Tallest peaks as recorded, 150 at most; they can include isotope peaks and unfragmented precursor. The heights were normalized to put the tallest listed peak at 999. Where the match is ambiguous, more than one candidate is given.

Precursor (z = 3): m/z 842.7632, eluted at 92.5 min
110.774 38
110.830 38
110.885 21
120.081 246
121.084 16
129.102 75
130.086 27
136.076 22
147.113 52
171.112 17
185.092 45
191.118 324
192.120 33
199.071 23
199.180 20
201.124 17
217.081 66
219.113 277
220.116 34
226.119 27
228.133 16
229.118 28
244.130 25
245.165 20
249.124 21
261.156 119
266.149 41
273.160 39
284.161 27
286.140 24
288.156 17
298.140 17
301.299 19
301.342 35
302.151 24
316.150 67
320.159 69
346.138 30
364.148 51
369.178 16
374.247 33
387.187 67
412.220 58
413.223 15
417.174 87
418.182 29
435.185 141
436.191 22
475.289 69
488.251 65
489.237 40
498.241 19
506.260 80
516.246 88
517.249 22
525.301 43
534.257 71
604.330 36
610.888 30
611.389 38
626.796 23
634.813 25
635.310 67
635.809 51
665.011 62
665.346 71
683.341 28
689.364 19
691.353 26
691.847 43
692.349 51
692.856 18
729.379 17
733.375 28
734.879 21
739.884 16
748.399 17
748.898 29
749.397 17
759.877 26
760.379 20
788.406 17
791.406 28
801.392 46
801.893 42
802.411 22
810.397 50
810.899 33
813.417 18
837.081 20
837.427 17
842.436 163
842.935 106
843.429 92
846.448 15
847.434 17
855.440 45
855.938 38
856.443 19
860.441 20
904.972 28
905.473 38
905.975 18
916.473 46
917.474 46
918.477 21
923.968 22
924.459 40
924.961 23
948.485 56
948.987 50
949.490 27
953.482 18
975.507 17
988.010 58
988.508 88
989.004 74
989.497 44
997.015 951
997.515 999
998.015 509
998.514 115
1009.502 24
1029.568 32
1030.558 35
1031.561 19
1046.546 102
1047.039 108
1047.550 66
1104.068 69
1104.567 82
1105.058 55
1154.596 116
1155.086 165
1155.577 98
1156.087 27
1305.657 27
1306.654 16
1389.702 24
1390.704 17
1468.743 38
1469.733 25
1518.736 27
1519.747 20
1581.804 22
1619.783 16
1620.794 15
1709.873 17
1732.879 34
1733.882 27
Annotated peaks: y1 (147.113), y2 (261.156), y3 (374.247), y4 (475.289), y5 (604.330), y6 (733.375), y7 (846.448), y8 (975.507), y8^2+ (488.251), y11 (1305.657), y12 (1468.743), y12^2+ (734.879), y13 (1581.804), y13^2+ (791.406), y14 (1709.873), y14^2+ (855.440), y15^2+ (904.972), y16^2+ (948.485), y17^2+ (997.015), y18^2+ (1046.546), y19^2+ (1104.068), y20^2+ (1154.596), b2 (219.113), b3 (320.159), b4 (435.185), b5 (534.257), y1-18 (129.102), y1-17 (130.086), y2-17 (244.130), y17-18^2+ (988.010), y17-17^2+ (988.508), b3-18 (302.151), b4-18 (417.174), b5-18 (516.246), b17-17^2+ (953.482), a2 (191.118), a5 (506.260), parent-17^3+ (837.081), internal-PS (185.092), internal-TD-18 (199.071), internal-TD (217.081), internal-VQ (228.133), internal-FT (249.124), internal-VPS-18 (266.149), internal-VPS (284.161), internal-TDV-18 (298.140), internal-TDV (316.150), internal-FTD-18 (346.138), internal-FTD (364.148), internal-PSVQ (412.220), internal-PSVQI (525.301), immonium F (120.081), immonium Y (136.076), immonium F M+1 (121.084), a2 M+1 (192.120), b2 M+1 (220.116), internal-PSVQ M+1 (413.223), b4 M+1 (436.191), b5-18 M+1 (517.249), y14^2+ M+1 (855.938), y14^2+ M+2 (856.443), y15^2+ M+1 (905.473), y15^2+ M+2 (905.975), y16^2+ M+1 (948.987), y16^2+ M+2 (949.490), y17-17^2+ M+1 (989.004), y17-17^2+ M+2 (989.497), y17^2+ M+1 (997.515), y17^2+ M+2 (998.015), y17^2+ M+3 (998.514), y18^2+ M+1 (1047.039), y19^2+ M+1 (1104.567), y11 M+1 (1306.654)
Likeliest peptide: AFTDVPSVQIYSSRELEETLNK
Certainty: very high, 99%
Mods: none | Chemical formula: C111H176N28O39 | Monoisotopic mass: 2525.2649 Da | Mass error: +1.1 ppm | Explained intensity: 70% | From protein: CLIP-associating protein 2 (Clasp2, Q8BRT1) | Position in protein: 79-100 | Organism: Mus musculus

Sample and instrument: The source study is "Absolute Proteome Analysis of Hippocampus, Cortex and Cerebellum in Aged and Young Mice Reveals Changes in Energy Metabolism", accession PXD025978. The sample analysed here came from Mus musculus. Recorded for this sample: strain: C57BL/10J; extract: SDS lysate, MED FASP LysC and trypsin digest. Proteolysis: trypsin. Instrument: Q Exactive HF, HCD.